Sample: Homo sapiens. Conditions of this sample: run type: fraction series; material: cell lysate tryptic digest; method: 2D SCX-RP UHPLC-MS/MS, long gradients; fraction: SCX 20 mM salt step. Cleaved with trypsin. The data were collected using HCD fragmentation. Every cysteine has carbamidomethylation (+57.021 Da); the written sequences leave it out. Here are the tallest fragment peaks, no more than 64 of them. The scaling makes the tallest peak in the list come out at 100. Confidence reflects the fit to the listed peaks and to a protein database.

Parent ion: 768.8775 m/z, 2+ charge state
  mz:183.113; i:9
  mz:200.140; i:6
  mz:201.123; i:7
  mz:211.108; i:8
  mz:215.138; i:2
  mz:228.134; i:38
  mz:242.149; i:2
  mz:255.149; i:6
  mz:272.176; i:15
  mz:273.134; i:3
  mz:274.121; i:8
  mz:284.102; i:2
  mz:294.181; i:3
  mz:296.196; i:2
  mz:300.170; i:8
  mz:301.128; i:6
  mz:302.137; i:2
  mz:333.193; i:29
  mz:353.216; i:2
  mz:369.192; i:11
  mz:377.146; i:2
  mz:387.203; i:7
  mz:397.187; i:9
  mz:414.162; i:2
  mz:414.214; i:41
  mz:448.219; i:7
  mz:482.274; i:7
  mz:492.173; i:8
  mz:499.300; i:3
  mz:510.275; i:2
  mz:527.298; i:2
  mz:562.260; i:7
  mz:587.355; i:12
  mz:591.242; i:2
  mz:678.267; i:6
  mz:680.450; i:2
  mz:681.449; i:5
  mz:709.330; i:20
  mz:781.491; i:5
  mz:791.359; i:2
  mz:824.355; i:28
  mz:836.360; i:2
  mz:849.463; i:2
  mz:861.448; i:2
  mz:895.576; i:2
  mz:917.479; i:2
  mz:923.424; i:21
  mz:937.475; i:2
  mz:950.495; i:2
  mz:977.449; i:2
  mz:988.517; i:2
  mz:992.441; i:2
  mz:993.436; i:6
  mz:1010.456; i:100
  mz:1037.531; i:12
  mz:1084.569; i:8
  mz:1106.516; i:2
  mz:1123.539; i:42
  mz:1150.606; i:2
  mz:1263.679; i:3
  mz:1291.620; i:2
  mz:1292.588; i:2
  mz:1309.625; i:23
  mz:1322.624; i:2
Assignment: LNWLSVDFNN[+0.9840]WK, 0.98
Chemical formula: C73H101N17O20
Matched intensity: 80%
Order not shown by the fragments: L1-N2, W11-K12
Fragment matches: 183.113 -> int LS-18; 200.140 -> a2; 201.123 -> int LS; 211.108 -> b2-17; 228.134 -> b2; 272.176 -> int WL-28; 273.134 -> int NW-28; 300.170 -> int WL; 301.128 -> int NW; 302.137 -> int SVD; 333.193 -> y2; 369.192 -> int WLS-18; 377.146 -> int DFN; 387.203 -> int WLS; 397.187 -> b3-17; 414.214 -> b3; 448.219 -> y3; 492.173 -> int DFNN[+0.9840]; 499.300 -> a4; 510.275 -> b4-17; 527.298 -> b4; 562.260 -> y4; 709.330 -> y5; 824.355 -> y6; 923.424 -> y7; 992.441 -> y8-18; 993.436 -> y8-17; 1010.456 -> y8; 1106.516 -> y9-17; 1123.539 -> y9; 1291.620 -> y10-18; 1292.588 -> y10-17; 1309.625 -> y10